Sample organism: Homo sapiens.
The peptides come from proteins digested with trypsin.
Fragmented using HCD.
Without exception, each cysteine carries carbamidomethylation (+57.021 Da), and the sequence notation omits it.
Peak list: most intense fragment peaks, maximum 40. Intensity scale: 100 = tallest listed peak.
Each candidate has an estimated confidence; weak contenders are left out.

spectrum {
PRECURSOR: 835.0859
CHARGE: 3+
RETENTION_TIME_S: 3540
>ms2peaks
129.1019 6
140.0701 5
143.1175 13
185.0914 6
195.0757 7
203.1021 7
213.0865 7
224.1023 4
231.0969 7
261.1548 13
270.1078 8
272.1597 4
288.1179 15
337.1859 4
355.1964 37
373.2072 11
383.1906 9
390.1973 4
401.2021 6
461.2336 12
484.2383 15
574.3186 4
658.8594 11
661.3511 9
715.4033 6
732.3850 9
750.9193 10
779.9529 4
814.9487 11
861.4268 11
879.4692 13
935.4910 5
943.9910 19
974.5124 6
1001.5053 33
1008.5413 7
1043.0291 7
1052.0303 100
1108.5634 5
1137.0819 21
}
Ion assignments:
- y2 +NK, 261.15
- y3 +E, 390.20
- y4 +A, 461.23
- y5 +I, 574.32
- y6 +S, 661.35
- y7 +A, 732.39
- y8 +E, 861.43
- y9 +L, 974.51
- y12^2+ +SRV, 658.86
- y13^2+ +I, 715.40
- y14^2+ +A, 750.92
- y15^2+ +Q, 814.95
- y16^2+ +E, 879.47
- y17^2+ +E, 943.99
- y18^2+ +D, 1001.51
- y19^2+ +T, 1052.03
- y20^2+ +I, 1108.56
- y21^2+ +G, 1137.08
- b2 +ET, 231.10
- b3 +G, 288.12
- b4 +I, 401.20
- y1-H2O, 129.10
- y19-H2O^2+, 1043.03
- b2-H2O, 213.09
- b3-H2O, 270.11
- b4-H2O, 383.19
- b5-H2O, 484.24
- a2, 203.10
- a4, 373.21
- int(TGI), 272.16
First choice: ETGITDEEQAISRVLEASIAENK
Est. probability: 99%
Competing matches: n/a
Elemental formula: C104H175N29O42; Monoisotopic mass: 2502.2449 Da; Precursor mass error: -3.6 ppm; Matched intensity: 81%; Bond coverage: 18 of 22; Protein: Ubiquitin carboxyl-terminal hydrolase 25 (USP25, Q9UHP3); Residues: 119-141; Organism: Homo sapiens; Observed mass: 2502.236 Da; Order not shown by the fragments: E1-T2, S12-V14, N22-K23